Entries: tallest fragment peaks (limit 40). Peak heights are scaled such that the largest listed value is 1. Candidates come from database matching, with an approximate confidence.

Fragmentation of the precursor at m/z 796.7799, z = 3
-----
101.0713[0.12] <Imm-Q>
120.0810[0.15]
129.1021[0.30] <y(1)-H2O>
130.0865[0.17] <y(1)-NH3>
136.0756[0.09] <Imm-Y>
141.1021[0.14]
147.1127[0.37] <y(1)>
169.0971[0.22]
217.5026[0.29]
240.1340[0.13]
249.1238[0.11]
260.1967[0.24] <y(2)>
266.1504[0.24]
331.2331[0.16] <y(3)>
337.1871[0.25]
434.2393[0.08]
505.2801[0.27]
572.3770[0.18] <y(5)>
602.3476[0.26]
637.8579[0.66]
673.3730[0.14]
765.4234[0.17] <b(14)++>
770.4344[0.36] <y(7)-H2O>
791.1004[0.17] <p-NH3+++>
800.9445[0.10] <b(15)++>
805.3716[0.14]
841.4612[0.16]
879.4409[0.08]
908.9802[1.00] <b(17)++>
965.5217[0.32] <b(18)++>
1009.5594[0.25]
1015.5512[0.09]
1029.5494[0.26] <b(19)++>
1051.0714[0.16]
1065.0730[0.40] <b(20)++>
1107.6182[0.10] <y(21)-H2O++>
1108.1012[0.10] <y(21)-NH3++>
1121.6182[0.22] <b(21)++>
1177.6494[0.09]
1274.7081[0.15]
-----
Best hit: RGIEEVGIYRISGVATDIQALK
Confidence: 0.90
Modifications: none; Elemental formula: C105H178N30O33; Monoisotopic mass: 2387.3173 Da; Matched intensity: 54%; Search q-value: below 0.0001; Protein match: Active breakpoint cluster region-related protein (Abr, Q5SSL4); Location: 674-695; Order not fixed by the main ion series: R1-V14, T16-D17

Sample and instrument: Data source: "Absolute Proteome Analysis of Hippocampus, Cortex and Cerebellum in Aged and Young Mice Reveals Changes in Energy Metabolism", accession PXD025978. Organism(s): Mus musculus. Sample details: strain: C57BL/10J; extract: SDS lysate, MED FASP LysC and trypsin digest. The protease used was trypsin. The fragmentation method was HCD, and the measurements were made on Q Exactive HF.